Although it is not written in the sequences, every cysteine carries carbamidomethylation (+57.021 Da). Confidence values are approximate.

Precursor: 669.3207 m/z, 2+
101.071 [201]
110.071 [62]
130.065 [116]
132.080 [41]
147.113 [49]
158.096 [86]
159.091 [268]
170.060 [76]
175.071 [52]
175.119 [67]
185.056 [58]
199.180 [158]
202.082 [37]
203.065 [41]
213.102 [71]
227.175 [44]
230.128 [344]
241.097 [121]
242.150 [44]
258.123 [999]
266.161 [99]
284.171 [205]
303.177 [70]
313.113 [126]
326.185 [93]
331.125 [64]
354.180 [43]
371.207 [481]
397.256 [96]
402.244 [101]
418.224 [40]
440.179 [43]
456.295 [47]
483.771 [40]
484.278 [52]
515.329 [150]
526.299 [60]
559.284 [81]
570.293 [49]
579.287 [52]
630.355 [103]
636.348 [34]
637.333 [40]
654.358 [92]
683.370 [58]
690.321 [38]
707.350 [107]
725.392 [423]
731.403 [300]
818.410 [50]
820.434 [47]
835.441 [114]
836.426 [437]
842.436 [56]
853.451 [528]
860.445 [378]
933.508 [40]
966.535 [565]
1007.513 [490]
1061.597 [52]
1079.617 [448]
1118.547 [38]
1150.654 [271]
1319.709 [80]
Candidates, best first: {"DSQFETDIVQR": 0.99}
Molecular formula: C56H88N16O22
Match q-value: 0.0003
Order not shown by the fragments: D1-S2
Peak annotations:
1007.513	y8
860.445	y7
731.403	y6
101.071	immonium Q
515.329	y4
313.113	b3-H2O
630.355	y5
402.244	y3
559.284	y9-H2O^2
303.177	y2
175.119	y1
331.125	b3
185.056	b2-H2O
842.436	y7-H2O
175.071	a2
203.065	b2
1118.547	y9-NH3

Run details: Deep-scale proteomes of cell line models used in SARS-CoV-2 research (Calu-3, Caco-2, ACE2-transfected A549, Vero E6) and proteome changes upon viral infection of Vero E6 cells, reanalysed here. The proteins underwent trypsin digestion. Recorded on Orbitrap Fusion Lumos.